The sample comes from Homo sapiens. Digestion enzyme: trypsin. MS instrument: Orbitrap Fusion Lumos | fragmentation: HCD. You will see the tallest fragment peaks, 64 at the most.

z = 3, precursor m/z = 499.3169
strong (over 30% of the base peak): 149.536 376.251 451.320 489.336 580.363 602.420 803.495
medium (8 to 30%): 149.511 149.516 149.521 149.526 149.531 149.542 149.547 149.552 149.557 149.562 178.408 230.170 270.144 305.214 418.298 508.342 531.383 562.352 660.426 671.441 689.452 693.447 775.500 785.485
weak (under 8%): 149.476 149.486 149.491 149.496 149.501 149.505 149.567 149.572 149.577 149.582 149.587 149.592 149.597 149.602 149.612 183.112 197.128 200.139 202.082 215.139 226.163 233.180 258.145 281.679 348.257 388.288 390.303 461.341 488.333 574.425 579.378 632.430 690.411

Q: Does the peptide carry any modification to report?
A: Yes, it bears a TMTpro tag on the N-terminus and a TMTpro tag on K8.

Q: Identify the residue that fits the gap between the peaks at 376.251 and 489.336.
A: A residue mass of 113.084, that of leucine or isoleucine (L/I), matches the observed gap of 113.085.

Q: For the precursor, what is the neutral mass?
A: Neutral mass: 1494.929 Da; formula: (m/z − 1.00728) × 3.

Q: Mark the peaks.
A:
y1+ +K[+304.2071] 451.320
y1++ 226.163
y2+ +E 580.363
y3+ +I 693.447
b1+ +[+304.2071]-A 376.251
b2+ +L 489.336
b3+ +L 602.420
b4+ +S 689.452
b5+ +N 803.495
y2-H2O+ 562.352
y2-H2O++ 281.679
b4-H2O+ 671.441
b5-H2O+ 785.485
a1+ 348.257
a2+ 461.341
a3+ 574.425
a5+ 775.500
internal-SN 202.082
cleaved tag 305.214

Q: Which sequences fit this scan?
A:
#1 [+304.2071]-ALLSNIEK[+304.2071] (99%)

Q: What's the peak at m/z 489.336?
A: The peak at m/z 489.336 is the ion b2+, which here means the first 2 residues (AL), charge 1+.

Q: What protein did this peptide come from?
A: Phosphoribosyltransferase domain-containing protein 1 (PRTFDC1, Q9NRG1), residues 152 to 159.